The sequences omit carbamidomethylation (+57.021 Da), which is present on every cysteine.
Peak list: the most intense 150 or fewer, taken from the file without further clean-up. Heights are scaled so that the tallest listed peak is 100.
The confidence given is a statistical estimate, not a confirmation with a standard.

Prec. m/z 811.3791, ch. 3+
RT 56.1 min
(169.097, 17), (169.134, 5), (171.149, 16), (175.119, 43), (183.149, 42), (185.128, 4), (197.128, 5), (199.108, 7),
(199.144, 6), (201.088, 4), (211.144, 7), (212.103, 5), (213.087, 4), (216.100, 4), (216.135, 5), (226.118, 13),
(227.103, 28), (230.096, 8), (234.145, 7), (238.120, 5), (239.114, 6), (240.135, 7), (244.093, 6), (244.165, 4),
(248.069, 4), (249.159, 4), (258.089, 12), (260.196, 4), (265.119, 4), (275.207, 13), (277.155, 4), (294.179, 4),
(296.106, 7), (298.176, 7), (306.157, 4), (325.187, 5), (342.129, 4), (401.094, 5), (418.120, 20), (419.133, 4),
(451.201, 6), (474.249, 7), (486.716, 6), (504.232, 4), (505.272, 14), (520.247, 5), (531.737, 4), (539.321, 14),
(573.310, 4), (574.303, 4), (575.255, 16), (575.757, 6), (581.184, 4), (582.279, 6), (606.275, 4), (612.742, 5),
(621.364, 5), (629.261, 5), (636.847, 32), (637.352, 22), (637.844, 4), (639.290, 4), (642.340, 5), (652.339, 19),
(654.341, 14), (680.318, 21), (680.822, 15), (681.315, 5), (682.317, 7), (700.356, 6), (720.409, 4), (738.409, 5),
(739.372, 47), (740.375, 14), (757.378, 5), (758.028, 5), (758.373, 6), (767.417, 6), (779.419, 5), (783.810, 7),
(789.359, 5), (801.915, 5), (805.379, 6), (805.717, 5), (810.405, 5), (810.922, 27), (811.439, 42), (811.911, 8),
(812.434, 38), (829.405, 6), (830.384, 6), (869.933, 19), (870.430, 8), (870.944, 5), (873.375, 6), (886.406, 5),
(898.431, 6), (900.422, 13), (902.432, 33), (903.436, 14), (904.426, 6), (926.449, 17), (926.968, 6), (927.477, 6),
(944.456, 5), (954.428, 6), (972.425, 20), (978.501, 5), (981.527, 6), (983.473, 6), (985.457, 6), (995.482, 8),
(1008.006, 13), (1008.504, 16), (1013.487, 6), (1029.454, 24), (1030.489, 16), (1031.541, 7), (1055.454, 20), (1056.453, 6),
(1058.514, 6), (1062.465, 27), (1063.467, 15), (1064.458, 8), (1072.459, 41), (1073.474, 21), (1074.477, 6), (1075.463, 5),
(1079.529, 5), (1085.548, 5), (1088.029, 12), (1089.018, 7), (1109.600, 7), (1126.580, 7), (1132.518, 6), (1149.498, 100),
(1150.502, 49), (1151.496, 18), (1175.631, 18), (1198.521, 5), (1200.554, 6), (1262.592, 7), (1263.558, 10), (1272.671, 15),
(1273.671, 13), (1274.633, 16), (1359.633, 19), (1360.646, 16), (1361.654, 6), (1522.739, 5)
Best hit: CPCYLGSRDDVQDVIDTYKK
Probability correct: 90%
Molecular formula: C103H162N28O36S2; Precursor error: +0.3 ppm; Matched intensity: 12%; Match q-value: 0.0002; Neutral mass: 2431.115 Da; Order taken from the database: C1-P2, G6-D10, T17-Y18
Peak labels: a2 = 230.096, b2 = 258.089, y2 = 275.207, b3 = 418.120, y4 = 539.321, b4 = 581.184, b10²⁺ = 612.742, y5 = 654.341, y6 = 767.417, b13²⁺ = 783.810, prec-H2O³⁺ = 805.379, prec-H2O³⁺+i = 805.717, y15²⁺ = 869.933, y15²⁺+i = 870.430, y8 = 981.527, y17²⁺ = 1008.006, y17²⁺+i = 1008.504, y18-NH3²⁺ = 1079.529, y18²⁺ = 1088.029, y9 = 1109.600

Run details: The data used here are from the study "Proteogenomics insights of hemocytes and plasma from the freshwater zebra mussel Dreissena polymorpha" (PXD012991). Derived from Dreissena polymorpha. Proteolysis: trypsin. Data acquired on Q Exactive.